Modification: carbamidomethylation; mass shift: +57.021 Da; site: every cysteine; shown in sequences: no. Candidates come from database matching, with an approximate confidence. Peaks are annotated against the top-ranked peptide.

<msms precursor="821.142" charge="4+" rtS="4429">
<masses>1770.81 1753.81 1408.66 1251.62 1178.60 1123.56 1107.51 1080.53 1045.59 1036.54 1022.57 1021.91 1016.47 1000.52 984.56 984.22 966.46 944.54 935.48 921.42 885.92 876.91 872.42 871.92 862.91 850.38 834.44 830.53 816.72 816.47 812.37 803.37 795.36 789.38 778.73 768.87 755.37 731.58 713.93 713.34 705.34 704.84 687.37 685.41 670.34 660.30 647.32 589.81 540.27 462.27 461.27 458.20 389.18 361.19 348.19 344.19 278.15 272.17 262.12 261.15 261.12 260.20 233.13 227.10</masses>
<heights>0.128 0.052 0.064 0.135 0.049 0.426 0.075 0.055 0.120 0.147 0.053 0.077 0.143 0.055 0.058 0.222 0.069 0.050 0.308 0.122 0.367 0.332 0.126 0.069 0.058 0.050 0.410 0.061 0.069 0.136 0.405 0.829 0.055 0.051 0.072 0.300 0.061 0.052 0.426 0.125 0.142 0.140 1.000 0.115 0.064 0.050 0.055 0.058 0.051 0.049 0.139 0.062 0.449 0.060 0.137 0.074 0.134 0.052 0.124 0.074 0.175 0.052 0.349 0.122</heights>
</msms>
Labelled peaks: {"261.15": "y2", "348.19": "y3", "461.27": "y4", "687.37": "y6", "344.19": "y6^2", "834.44": "y7", "935.48": "y8", "1036.54": "y9", "1123.56": "y10", "1251.62": "y11", "262.12": "b2", "361.19": "b3", "966.46": "b7", "540.27": "b8^2", "1178.60": "b9", "589.81": "b9^2", "647.32": "b10^2", "1408.66": "b11", "704.84": "b11^2", "768.87": "b12^2", "812.37": "b13^2", "1770.81": "b14", "885.92": "b14^2", "816.72": "b20^3", "670.34": "y6-17", "803.37": "b13-18^2", "1753.81": "b14-17", "876.91": "b14-18^2", "227.10": "internal PE", "233.13": "internal PY-28", "261.12": "internal PY", "389.18": "internal PYQ", "705.34": "b11^2 iso1"}
Sequences that fit: {"FNVLHW[+31.9898]HIVDDQSFPYQSTTFPELSNK": 0.85}
Modifications: dioxidation on W6
Chemical formula: C151H213N37O46
Monoisotopic mass: 3280.5465 Da
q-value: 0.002
Protein: Beta-hexosaminidase subunit beta (Hexb, P20060)
Taxon: Mus musculus

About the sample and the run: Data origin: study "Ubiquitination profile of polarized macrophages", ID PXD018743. Sample: Mus musculus. Sample details: material: macrophages; treatment: interleukin-4; extract: K-ε-GG ubiquitin remnant peptide enrichment. The peptides come from proteins digested with trypsin. For these measurements the instrument was Q Exactive and fragmentation was done by HCD.